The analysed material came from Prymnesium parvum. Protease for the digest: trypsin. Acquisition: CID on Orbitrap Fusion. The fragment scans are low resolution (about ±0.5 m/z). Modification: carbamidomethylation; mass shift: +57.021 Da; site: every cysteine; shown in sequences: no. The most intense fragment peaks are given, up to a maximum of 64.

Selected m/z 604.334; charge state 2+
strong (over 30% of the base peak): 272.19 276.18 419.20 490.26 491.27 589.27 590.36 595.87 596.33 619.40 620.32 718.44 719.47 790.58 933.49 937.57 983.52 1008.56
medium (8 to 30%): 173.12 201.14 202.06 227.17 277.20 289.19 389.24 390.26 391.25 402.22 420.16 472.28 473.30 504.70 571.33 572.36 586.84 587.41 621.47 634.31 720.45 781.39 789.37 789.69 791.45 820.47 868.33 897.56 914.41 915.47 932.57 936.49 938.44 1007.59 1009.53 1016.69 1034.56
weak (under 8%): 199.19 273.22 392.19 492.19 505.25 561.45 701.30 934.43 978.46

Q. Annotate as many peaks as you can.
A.
| m/z | ion |
|---|---|
| 173.12 | a2 |
| 201.14 | b2 |
| 272.19 | b3 |
| 276.18 | y2 |
| 389.24 | y3 |
| 391.25 | a4 |
| 419.20 | b4 |
| 472.28 | b5-H2O or y4-H2O |
| 473.30 | y4-NH3 |
| 490.26 | b5 or y4 |
| 571.33 | b6-H2O |
| 589.27 | b6 |
| 619.40 | y5 |
| 718.44 | y6 |
| 789.37 | y7 |
| 932.57 | b9 |
| 936.49 | y8 |
| 1007.59 | y9 |

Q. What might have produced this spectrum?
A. {"SLAFAVETLTR": "near certain"}

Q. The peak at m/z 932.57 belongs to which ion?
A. You are looking at b9 at m/z 932.57, which corresponds to the first 9 residues (SLAFAVETL), charge 1+.